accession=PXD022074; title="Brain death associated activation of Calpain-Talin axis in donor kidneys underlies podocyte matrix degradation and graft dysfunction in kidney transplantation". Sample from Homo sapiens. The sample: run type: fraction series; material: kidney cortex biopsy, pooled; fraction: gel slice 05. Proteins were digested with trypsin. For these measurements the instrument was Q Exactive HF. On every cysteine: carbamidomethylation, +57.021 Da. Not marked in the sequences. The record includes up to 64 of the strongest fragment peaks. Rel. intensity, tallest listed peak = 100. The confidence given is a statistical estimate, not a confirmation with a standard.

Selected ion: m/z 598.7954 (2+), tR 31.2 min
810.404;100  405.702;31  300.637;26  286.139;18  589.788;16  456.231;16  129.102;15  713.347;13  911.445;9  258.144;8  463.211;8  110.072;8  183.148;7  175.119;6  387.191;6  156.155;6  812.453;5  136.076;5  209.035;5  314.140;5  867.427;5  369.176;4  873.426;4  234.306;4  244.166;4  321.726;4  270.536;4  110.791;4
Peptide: DGLTPLHCGAR, very high, 99%
Mods: only the fixed ones | Calculated monoisotopic mass: 1195.5768 Da | Precursor error: -0.5 ppm | Bonds covered: 6 of 10 | Order taken from the database: D1-L3, C8-A10
Fragment ions: imm H = 110.07, y_1 = 175.12, a_3 = 258.14, b_3 = 286.14, y_5(2+) = 300.64, b_4-H2O = 369.18, b_4 = 387.19, y_7(2+) = 405.70, y_8(2+) = 456.23, y_4 = 463.21, precursor-H2O(2+) = 589.79, y_6 = 713.35, y_7 = 810.40, y_8 = 911.45